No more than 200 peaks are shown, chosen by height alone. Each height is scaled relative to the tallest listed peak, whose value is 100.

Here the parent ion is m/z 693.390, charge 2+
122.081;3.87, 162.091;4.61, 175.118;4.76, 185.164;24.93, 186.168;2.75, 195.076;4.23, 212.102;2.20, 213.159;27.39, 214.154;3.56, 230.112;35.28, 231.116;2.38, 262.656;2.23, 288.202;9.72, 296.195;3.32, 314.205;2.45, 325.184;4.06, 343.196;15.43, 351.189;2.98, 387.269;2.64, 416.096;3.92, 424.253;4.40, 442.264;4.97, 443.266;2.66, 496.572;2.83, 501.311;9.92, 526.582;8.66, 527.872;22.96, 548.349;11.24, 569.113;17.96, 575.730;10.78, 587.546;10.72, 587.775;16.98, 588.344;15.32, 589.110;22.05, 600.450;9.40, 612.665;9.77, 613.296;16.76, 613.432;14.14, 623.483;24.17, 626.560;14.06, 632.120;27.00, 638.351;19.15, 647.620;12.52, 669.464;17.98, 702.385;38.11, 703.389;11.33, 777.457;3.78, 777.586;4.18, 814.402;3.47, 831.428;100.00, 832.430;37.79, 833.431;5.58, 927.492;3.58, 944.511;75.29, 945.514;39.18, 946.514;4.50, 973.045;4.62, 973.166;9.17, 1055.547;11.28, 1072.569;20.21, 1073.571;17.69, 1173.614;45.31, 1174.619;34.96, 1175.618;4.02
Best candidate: VLTQIENSNVLR - near certain, 99%
Formula: C59H104N18O20
Theoretical neutral mass: 1384.7674 Da
Matched intensity: 65%
Backbone bonds with an ion: 10 of 11
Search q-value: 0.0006
Protein: Uncharacterized protein (SS50377_11143, V6LWA9)
Position in protein: 670-681
Species: Spironucleus salmonicida
Neutral mass: 1384.765 Da
Identified fragments: 175.118 (y1) | 288.202 (y2) | 387.269 (y3) | 501.311 (y4) | 588.344 (y5) | 702.385 (y6) | 831.428 (y7) | 944.511 (y8) | 1072.569 (y9) | 1173.614 (y10) | 213.159 (b2) | 314.205 (b3) | 442.264 (b4) | 814.402 (y7-17) | 927.492 (y8-17) | 1055.547 (y9-17) | 296.195 (b3-18) | 424.253 (b4-18) | 185.164 (a2) | 212.102 (TQ-18 internal) | 230.112 (TQ internal) | 325.184 (LTQ-18 internal) | 343.196 (LTQ internal) | 186.168 (a2+i) | 231.116 (TQ internal+i) | 443.266 (b4+i) | 703.389 (y6+i) | 832.430 (y7+i) | 833.431 (y7+2i) | 945.514 (y8+i) | 946.514 (y8+2i) | 1073.571 (y9+i) | 1174.619 (y10+i) | 1175.618 (y10+2i)

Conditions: Species: Spironucleus salmonicida. Sample conditions: extract: native anti-HA co-immunoprecipitation eluate. Digestion: trypsin. Analysis was carried out on Orbitrap Fusion Lumos.